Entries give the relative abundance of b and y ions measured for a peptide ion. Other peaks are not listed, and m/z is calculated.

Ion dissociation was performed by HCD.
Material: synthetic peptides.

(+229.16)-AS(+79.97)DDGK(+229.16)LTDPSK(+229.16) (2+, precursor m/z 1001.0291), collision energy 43
301.2073; 7.0 <b1>
376.2757; 23.0 <y1>
463.3078; 8.0 <y2>
560.3605; 100.0 <y3>
583.2326; 1.0 <b3>
652.4030; 6.0 <y8++>
698.2596; 2.0 <b4>
767.4299; 1.0 <y10++>
776.4351; 3.0 <y5>
889.5192; 3.0 <y6>

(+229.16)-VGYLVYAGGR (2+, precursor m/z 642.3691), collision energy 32
175.1190; 36.0 <y1>
289.1619; 7.0 <y3>
329.2386; 51.0 <b1>
360.1990; 8.0 <y4>
386.2601; 15.0 <b2>
523.2623; 14.0 <y5>
549.3234; 29.0 <b3>
622.3307; 18.0 <y6>
662.4075; 56.0 <b4>
735.4148; 20.0 <y7>
761.4759; 71.0 <b5>
898.4781; 11.0 <y8>
924.5392; 33.0 <b6>
955.4996; 100.0 <y9>
995.5764; 25.0 <b7>
1052.5978; 13.0 <b8>
1109.6193; 23.0 <b9>

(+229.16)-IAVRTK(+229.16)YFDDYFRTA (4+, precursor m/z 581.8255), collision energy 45
191.1026; 14.0 <y2>
335.2341; 10.0 <b4++>
343.2543; 42.0 <b1>
347.2037; 12.0 <y3>
376.5937; 3.0 <b6+++>
414.2914; 75.0 <b2>
430.9481; 5.0 <b7+++>
479.9709; 5.0 <b8+++>
494.2722; 13.0 <y4>
513.3598; 30.0 <b3>
518.3132; 31.0 <b9+++>
556.6556; 100.0 <b10+++>
611.0100; 5.0 <b11+++>
657.3355; 70.0 <y5>
660.0328; 4.0 <b12+++>
661.3493; 5.0 <y14+++>
669.4609; 4.0 <b4>
770.5086; 9.0 <b5>
772.3624; 36.0 <y6>
834.4797; 17.0 <b10++>
887.3893; 13.0 <y7>
1034.4578; 10.0 <y8>
1197.5211; 7.0 <y9>

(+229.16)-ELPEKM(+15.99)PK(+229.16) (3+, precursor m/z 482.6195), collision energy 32
237.1679; 7.0 <y2++>
310.6856; 9.0 <y3++>
359.2128; 5.0 <b1>
374.7331; 5.0 <y4++>
376.2757; 15.0 <y1>
413.7472; 1.0 <b5++>
472.2969; 22.0 <b2>
473.3285; 100.0 <y2>
487.2649; 10.0 <b6++>
569.3496; 1.0 <b3>
620.3639; 6.0 <y3>
698.3922; 20.0 <b4>
826.4872; 29.0 <b5>

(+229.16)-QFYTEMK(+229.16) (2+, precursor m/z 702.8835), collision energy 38
358.2288; 100.0 <b1>
376.2757; 59.0 <y1>
505.2972; 55.0 <b2>
507.3162; 44.0 <y2>
636.3588; 28.0 <y3>
668.3605; 26.0 <b3>
737.4065; 39.0 <y4>
769.4082; 20.0 <b4>
898.4508; 38.0 <b5>
900.4698; 34.0 <y5>
1029.4913; 10.0 <b6>
1047.5382; 46.0 <y6>

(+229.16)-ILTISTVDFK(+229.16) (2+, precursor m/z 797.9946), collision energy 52
343.2543; 100.0 <b1>
376.2757; 18.0 <y1>
456.3383; 53.0 <b2>
523.3442; 26.0 <y2>
557.3860; 34.0 <b3>
638.3711; 5.0 <y3>
670.4701; 5.0 <b4>
757.5021; 4.0 <b5>
838.4872; 1.0 <y5>
925.5192; 1.0 <y6>

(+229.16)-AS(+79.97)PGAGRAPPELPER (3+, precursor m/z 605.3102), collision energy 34
175.1190; 33.0 <y1>
301.2073; 7.0 <b1>
370.7005; 2.0 <y6++>
401.2143; 4.0 <y3>
419.2269; 12.0 <y7++>
453.7234; 13.0 <b7++>
468.2057; 14.0 <b2>
489.2420; 6.0 <b8++>
514.2984; 21.0 <y4>
532.7960; 1.0 <y9++>
561.3067; 7.0 <y10++>
596.8253; 10.0 <y11++>
622.2799; 4.0 <b4>
625.3360; 2.0 <y12++>
650.8160; 11.0 <b11++>
673.8624; 100.0 <y13++>
707.3581; 5.0 <b12++>
740.3937; 7.0 <y6>
820.4058; 3.0 <b14++>
837.4465; 16.0 <y7>
908.4836; 7.0 <y8>

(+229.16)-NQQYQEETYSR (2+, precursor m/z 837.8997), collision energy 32
175.1190; 79.0 <y1>
262.1510; 20.0 <y2>
344.2131; 94.0 <b1>
425.2143; 21.0 <y3>
472.2717; 71.0 <b2>
526.2620; 100.0 <y4>
600.3303; 96.0 <b3>
655.3046; 81.0 <y5>
763.3936; 80.0 <b4>
784.3472; 29.0 <y6>
891.4522; 78.0 <b5>
912.4058; 40.0 <y7>
1020.4948; 85.0 <b6>
1075.4691; 68.0 <y8>
1149.5374; 98.0 <b7>
1203.5277; 51.0 <y9>
1250.5851; 50.0 <b8>
1331.5862; 60.0 <y10>
1413.6484; 21.0 <b9>
1500.6804; 38.0 <b10>

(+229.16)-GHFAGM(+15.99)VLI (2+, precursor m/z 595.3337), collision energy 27
245.1860; 4.0 <y2>
350.1924; 4.0 <b5++>
423.7101; 56.0 <b6++>
473.2443; 100.0 <b7++>
529.7864; 35.0 <b8++>
571.3190; 2.0 <b3>
642.3561; 3.0 <b4>
699.3776; 1.0 <b5>
846.4130; 3.0 <b6>
945.4814; 3.0 <b7>

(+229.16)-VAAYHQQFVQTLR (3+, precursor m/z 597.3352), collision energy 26
175.1190; 14.0 <y1>
288.2030; 4.0 <y2>
329.2386; 2.0 <b1>
382.2267; 1.0 <y6++>
386.2212; 52.0 <b5++>
389.2507; 10.0 <y3>
400.2757; 2.0 <b2>
450.2505; 100.0 <b6++>
471.3128; 14.0 <b3>
510.2853; 15.0 <y8++>
514.2798; 68.0 <b7++>
517.3093; 23.0 <y4>
578.8147; 22.0 <y9++>
587.8140; 35.0 <b8++>
616.3777; 29.0 <y5>
634.3762; 58.0 <b4>
637.3481; 17.0 <b9++>
660.3464; 1.0 <y10++>
701.3774; 6.0 <b10++>
731.3835; 2.0 <y12++>
751.9013; 4.0 <b11++>
763.4461; 33.0 <y6>
771.4351; 26.0 <b5>
808.4434; 2.0 <b12++>
891.5047; 36.0 <y7>
899.4937; 1.0 <b6>
1019.5632; 18.0 <y8>

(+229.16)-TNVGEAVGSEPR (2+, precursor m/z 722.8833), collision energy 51
175.1190; 82.0 <y1>
272.1717; 100.0 <y2>
331.2179; 28.0 <b1>
445.2608; 42.0 <b2>
488.2463; 2.0 <y4>
544.3292; 15.0 <b3>
545.2678; 3.0 <y5>
601.3507; 22.0 <b4>
644.3362; 2.0 <y6>
715.3734; 4.0 <y7>
730.3933; 41.0 <b5>
801.4304; 13.0 <b6>
900.4988; 2.0 <b7>
901.4374; 2.0 <y9>
957.5203; 2.0 <b8>